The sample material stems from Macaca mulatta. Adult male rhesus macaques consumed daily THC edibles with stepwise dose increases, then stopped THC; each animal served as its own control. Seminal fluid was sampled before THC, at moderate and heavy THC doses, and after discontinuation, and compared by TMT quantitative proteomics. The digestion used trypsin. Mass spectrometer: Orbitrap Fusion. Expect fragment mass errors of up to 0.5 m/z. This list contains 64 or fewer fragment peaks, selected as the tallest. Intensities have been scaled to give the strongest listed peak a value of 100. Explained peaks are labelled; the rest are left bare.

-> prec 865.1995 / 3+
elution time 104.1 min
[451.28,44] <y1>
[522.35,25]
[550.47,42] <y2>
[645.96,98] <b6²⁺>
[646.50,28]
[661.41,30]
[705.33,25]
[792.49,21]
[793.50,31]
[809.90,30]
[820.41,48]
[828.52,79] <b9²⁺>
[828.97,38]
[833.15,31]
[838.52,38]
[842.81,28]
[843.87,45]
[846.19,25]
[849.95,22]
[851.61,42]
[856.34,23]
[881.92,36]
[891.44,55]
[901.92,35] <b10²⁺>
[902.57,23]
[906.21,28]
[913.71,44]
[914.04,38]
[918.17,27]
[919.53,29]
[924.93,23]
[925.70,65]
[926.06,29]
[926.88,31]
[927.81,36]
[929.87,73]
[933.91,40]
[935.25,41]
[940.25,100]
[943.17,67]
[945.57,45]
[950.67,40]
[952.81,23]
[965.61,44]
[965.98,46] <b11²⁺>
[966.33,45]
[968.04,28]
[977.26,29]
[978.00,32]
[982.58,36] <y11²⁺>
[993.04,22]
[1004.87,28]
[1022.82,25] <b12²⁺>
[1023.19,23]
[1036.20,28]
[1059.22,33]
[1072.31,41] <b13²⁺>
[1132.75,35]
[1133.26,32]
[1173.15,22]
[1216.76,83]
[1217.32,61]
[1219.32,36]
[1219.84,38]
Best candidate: [+304.2071]-VILK[+304.2071]LDYSDFQIVK[+304.2071]
Confidence in the match: confident, 99%
Other possibilities: none found
Mods: a TMTpro tag on the N-terminus, a TMTpro tag on K4 and a TMTpro tag on K14
Chemical formula: C104[13C]21H204N20[15N]6O31
Calculated mass: 2592.5712 Da
Precursor mass error: +2.1 ppm
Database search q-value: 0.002
Residues the ladder does not order: V1-L3, K4-D6, Y7-D9